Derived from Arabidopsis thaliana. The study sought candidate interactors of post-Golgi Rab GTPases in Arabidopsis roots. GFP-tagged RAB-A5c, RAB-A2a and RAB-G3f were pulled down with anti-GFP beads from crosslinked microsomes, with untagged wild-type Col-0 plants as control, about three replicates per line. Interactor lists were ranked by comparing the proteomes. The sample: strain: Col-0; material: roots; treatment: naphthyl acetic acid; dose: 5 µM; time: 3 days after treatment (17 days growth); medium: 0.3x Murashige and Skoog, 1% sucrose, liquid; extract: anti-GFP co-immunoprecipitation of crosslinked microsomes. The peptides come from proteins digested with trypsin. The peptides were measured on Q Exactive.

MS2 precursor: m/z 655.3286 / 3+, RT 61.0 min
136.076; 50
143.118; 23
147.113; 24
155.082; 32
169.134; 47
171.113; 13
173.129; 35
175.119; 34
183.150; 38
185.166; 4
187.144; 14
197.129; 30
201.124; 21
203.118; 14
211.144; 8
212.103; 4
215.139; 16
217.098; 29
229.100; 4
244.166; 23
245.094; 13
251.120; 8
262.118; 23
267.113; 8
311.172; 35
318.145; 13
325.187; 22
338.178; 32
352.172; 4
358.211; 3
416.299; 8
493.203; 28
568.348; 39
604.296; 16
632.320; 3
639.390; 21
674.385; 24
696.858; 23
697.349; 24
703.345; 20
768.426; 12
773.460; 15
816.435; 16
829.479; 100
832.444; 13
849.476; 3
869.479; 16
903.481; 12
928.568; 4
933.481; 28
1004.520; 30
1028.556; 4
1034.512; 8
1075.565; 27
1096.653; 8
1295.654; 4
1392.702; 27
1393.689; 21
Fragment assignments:
147.113	y1 +K
416.299	y3 +IR
674.385	y5 +EE
773.460	y6 +V
933.481	y7 +C(cam)
1004.520	y8 +A
1075.565	y9 +A
1295.654	y11 +GY
1392.702	y12 +P
696.858	y12^2+
262.118	b2 +FN
245.094	b2-17
311.172	int. NPV
318.145	int. PGY
136.076	imm(Y)
Best candidate: FNPVNPGYAAC(cam)VEEIRK 99%
PTMs: carbamidomethylation on C11
Chemical formula: C87H134N24O26S
Order not shown by the fragments: F1-N2, P3-N5, G7-Y8, I15-R16